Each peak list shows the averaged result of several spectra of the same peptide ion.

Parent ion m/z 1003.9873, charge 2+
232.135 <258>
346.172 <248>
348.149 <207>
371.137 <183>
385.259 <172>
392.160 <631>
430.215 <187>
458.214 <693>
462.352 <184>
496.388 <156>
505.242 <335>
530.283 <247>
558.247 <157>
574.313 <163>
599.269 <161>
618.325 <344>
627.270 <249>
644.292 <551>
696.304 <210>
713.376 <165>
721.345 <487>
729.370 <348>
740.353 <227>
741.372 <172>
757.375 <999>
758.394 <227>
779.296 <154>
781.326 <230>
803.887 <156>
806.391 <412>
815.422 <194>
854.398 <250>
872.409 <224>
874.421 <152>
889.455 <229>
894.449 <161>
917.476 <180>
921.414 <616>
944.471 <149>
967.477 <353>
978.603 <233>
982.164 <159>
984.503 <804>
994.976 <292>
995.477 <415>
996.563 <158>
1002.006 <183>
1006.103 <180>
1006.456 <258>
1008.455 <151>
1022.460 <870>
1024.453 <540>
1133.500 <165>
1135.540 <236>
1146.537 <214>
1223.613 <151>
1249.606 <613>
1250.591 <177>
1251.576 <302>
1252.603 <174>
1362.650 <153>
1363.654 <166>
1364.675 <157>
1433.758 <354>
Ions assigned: 232.135 y2 | 392.160 y3 | 505.242 y4 | 618.325 y5 | 806.391 y7 | 921.414 y8 | 1022.460 y9 | 1135.540 y10 | 1250.591 y11 | 1363.654 y12 | 458.214 b4 | 644.292 b5 | 757.375 b6 | 872.409 b7 | 944.471 y16-H2O++ | 627.270 b5-NH3 | 740.353 b6-NH3 | 854.398 b7-H2O | 967.477 b8-H2O | 729.370 a6 | 994.976 prec-H2O++ | 995.477 prec-NH3++ | 1364.675 y12 isotope
Call: TENLWLN[+0.9840]LTDGMILC[+57.0215]GR - 98%
Modifications: deamidation on N7 and carbamidomethylation on C15 | Explained intensity: 48% | Bonds covered: 11 of 16 | Order taken from the database: T1-L4, G11-M12, G16-R17

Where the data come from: The sample was taken from Zea mays. Which fragmentation method? CID.